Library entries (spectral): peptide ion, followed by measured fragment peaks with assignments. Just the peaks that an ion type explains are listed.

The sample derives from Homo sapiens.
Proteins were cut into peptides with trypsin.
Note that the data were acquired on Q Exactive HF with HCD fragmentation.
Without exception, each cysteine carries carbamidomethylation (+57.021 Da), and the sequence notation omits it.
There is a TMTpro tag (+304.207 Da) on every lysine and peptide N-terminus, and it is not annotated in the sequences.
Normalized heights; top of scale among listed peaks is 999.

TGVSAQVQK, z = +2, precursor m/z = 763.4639
BEGIN PEAKS
[101.071]=145 (imm Q);
[287.135]=93 (int SAQ);
[305.214]=666 (intact tag);
[378.268]=87 (a1);
[406.262]=399 (b1);
[451.321]=863 (y1);
[463.286]=471 (b2);
[534.358]=300 (a3);
[561.372]=155 (y2-H2O);
[562.352]=999 (b3);
[579.380]=860 (y2);
[631.373]=91 (b4-H2O);
[649.387]=490 (b4);
[678.449]=642 (y3);
[692.430]=155 (a5);
[720.421]=431 (b5);
[754.951]=134 (precursor-NH3²⁺);
[788.492]=95 (y4-H2O);
[789.481]=121 (y4-NH3);
[806.508]=183 (y4);
[820.485]=243 (a6);
[848.482]=966 (b6);
[877.539]=120 (y5);
[929.540]=74 (b7-H2O);
[947.548]=648 (b7);
[964.576]=479 (y6);
[1063.654]=117 (y7);
[1075.602]=323 (b8);
[1120.667]=258 (y8)
END PEAKS
Conf.: 0.99

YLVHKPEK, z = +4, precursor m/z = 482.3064
BEGIN PEAKS
[110.072]=999 (imm H);
[136.076]=19 (imm Y);
[199.108]=42 (int PE-CO);
[227.103]=19 (int PE);
[305.215]=493 (intact tag);
[339.211]=64 (y3²⁺);
[409.248]=31 (b4²⁺);
[440.285]=48 (a1);
[451.320]=310 (y1);
[468.278]=273 (b1);
[553.369]=42 (a2);
[555.364]=48 (y4²⁺);
[562.353]=28 (y2-H2O);
[570.369]=36 (int HK);
[580.363]=166 (y2);
[581.363]=489 (b2);
[623.891]=52 (y5²⁺);
[625.399]=35 (b5²⁺);
[652.436]=58 (a3);
[677.417]=419 (y3);
[680.431]=521 (b3);
[789.495]=18 (a4);
[817.491]=32 (b4)
END PEAKS
Conf.: 0.99

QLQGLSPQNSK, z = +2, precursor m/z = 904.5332
BEGIN PEAKS
[226.119]=33 (int PQ);
[305.215]=240 (intact tag);
[405.279]=165 (a1);
[433.274]=820 (b1);
[451.320]=322 (y1);
[518.363]=96 (a2);
[538.353]=268 (y2);
[546.358]=387 (b2);
[646.422]=72 (a3);
[652.396]=249 (y3);
[674.417]=428 (b3);
[731.439]=329 (b4);
[763.430]=35 (y4-NH3);
[780.454]=55 (y4);
[816.528]=187 (a5);
[844.523]=456 (b5);
[859.497]=31 (y5-H2O);
[860.482]=73 (y5-NH3);
[877.508]=999 (y5);
[895.523]=54 (precursor-H2O²⁺);
[896.019]=152 (precursor-NH3²⁺);
[913.544]=100 (b6-H2O);
[914.534]=59 (b6-NH3);
[931.556]=607 (b6);
[947.517]=44 (y6-NH3);
[964.541]=455 (y6);
[1077.625]=71 (y7);
[1117.621]=38 (y8-NH3);
[1134.646]=275 (y8);
[1156.669]=71 (b8);
[1245.683]=81 (y9-NH3);
[1262.707]=90 (y9);
[1270.711]=62 (b9);
[1357.738]=37 (b10);
[1358.764]=43 (y10-NH3);
[1375.788]=130 (y10)
END PEAKS
Conf.: 0.99